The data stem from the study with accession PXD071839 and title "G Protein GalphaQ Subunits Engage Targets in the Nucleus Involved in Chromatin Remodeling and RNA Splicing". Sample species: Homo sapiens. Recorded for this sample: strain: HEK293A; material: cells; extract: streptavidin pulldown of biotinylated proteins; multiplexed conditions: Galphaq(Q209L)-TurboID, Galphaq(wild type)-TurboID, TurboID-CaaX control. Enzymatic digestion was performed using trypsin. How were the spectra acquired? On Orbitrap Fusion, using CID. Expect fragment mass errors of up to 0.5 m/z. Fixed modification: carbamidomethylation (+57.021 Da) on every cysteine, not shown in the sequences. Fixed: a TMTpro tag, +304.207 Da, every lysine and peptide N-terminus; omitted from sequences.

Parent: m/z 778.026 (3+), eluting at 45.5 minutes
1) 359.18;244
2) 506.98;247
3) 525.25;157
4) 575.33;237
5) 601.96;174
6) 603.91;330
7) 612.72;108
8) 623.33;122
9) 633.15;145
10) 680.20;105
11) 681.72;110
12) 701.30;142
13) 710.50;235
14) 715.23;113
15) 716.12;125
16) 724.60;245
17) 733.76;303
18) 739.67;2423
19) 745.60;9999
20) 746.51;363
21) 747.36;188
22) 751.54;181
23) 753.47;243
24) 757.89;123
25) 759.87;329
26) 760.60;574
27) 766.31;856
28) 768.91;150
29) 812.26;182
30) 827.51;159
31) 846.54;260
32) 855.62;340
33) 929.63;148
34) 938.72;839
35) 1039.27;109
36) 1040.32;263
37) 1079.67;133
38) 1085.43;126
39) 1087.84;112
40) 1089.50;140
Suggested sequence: no reliable match
Observed mass: 2331.056 Da